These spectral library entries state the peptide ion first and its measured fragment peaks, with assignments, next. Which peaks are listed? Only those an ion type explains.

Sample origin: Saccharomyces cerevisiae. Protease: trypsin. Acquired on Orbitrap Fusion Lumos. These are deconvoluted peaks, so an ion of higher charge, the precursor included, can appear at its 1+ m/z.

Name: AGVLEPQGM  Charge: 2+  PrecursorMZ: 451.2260
189.069 4 y(2)-H2O
200.140 3 a(3)
207.080 35 y(2)
228.135 72 b(3)
283.141 20 int(PQG)
313.224 15 a(4)
317.128 24 y(3)-H2O
318.113 11 y(3)-NH3
335.139 16 y(3)
341.219 15 b(4)
415.165 49 y(4)-NH3
432.192 100 y(4)
442.267 17 a(5)
470.262 15 b(5)
561.235 3 y(5)
752.394 4 b(8)
Posterior probability: 99%

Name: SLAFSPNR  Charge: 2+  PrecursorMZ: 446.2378
185.129 1 int(LA)
191.118 5 int(AF-CO)
201.124 33 b(2)
212.104 2 int(PN)
219.113 3 int(AF)
228.122 1 y(4)-H2O^2+
235.108 2 int(FS)
272.136 2 y(2)-NH3
272.161 10 b(3)
369.189 9 y(3)-NH3
386.216 13 y(3)
455.236 1 y(4)-H2O
456.221 4 y(4)-NH3
473.247 29 y(4)
602.304 2 y(5)-H2O
620.316 45 y(5)
673.343 2 y(6)-H2O
674.325 4 y(6)-NH3
691.353 100 y(6)
Posterior probability: 99%

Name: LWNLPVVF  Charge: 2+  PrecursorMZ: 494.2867
197.129 18 int(PV)
265.155 41 y(2)
300.172 32 b(2)
310.213 21 int(LPV)
414.214 100 b(3)
527.298 44 b(4)
723.418 22 b(6)
Posterior probability: 99%

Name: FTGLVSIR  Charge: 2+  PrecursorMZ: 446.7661
185.165 6 int(LV-CO)
201.124 4 int(SI)
213.160 2 int(LV)
221.129 33 a(2)
231.113 5 b(2)-H2O
249.124 11 b(2)
272.160 3 int(TGL)
288.135 10 b(3)-H2O
288.204 2 y(2)
306.145 2 b(3)
358.209 4 y(3)-NH3
375.236 15 y(3)
474.304 28 y(4)
587.388 7 y(5)
644.409 100 y(6)
727.445 4 y(7)-H2O
745.457 43 y(7)
Posterior probability: 99%

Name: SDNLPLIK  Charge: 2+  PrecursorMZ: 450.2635
183.149 11 int(LP-CO)
185.056 3 b(2)-H2O
200.140 11 int(NL-CO)
202.082 3 int(DN-CO)
203.067 26 b(2)
211.144 31 int(LP)
228.135 5 int(NL)
230.077 6 int(DN)
242.187 4 y(2)-H2O
260.197 29 y(2)
289.115 3 a(3)
299.099 6 b(3)-H2O
317.110 17 b(3)
324.229 20 int(LPL)
325.188 6 int(NLP)
373.282 8 y(3)
402.199 5 a(4)
430.195 4 b(4)
437.313 2 int(LPLI)
438.272 6 int(NLPL)
470.335 100 y(4)
583.419 20 y(5)
680.434 10 y(6)-NH3
697.461 43 y(6)
795.462 9 y(7)-NH3
812.488 14 y(7)
Posterior probability: 99%